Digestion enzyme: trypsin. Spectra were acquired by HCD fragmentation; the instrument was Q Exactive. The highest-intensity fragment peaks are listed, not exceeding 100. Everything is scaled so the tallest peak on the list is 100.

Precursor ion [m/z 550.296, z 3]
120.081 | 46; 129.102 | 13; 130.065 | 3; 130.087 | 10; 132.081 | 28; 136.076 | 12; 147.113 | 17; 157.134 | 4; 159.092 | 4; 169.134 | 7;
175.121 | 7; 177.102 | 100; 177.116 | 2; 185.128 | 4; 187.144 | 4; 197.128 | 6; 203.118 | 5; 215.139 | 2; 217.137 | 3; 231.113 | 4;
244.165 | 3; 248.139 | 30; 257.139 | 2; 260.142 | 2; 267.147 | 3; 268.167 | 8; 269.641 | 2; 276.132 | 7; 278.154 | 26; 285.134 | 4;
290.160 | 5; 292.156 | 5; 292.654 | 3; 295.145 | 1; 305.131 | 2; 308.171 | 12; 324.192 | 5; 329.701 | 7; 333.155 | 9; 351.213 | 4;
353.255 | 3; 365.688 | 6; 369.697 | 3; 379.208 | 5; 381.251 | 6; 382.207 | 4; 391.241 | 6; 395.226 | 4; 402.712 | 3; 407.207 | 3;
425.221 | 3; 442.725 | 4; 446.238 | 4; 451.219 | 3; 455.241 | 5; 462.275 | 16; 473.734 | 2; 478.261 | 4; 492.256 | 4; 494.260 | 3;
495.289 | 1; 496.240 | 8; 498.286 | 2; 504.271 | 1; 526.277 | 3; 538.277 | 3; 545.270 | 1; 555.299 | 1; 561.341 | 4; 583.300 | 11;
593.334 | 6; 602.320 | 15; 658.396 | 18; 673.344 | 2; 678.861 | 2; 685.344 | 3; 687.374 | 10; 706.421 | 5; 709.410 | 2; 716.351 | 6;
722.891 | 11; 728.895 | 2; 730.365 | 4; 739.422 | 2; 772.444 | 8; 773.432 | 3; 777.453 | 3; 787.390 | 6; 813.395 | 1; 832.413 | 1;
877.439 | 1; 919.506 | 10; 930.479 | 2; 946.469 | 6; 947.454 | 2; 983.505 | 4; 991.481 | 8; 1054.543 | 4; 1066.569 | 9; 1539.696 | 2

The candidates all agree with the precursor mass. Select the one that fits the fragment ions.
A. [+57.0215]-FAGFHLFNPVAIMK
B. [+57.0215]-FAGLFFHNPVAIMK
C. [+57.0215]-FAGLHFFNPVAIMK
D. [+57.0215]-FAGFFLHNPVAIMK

It is C, [+57.0215]-FAGLHFFNPVAIMK. How many b and y ions does each candidate match? 18 for A, 17 for B, 23 for C and 15 for D.

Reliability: 0.85
Peak annotations: a1+ (177.102), immonium F (120.081), a2+ (248.139), y2+ (278.154), y6+ (658.396), y1+ (147.113), y4+ (462.275), y10++ (602.320), y1-H2O+ (129.102), int. GLH (308.171), y13++ (722.891), b5+ (583.300), y8+ (919.506), y12++ (687.374), y1-NH3+ (130.087), y9+ (1066.569), b3+ (333.155), b8+ (991.481), b8++ (496.240), int. PVA (268.167), y7+ (772.444), b2+ (276.132), int. PV-CO (169.134), y6++ (329.701), b6++ (365.688), int. PV (197.128), y3+ (391.241), int. PVAI (381.251), int. GLHF (455.241), b5++ (292.156), int. AGLH (379.208), int. AI (185.128), b6+ (730.365), int. AI-CO (157.134), int. HF (285.134), int. NPVA (382.207), b4+ (446.238), y5+ (561.341), int. FF-CO (267.147), y12-NH3++ (678.861), int. HF-CO (257.139), y2-H2O+ (260.142), int. FF (295.145), b7+ (877.439)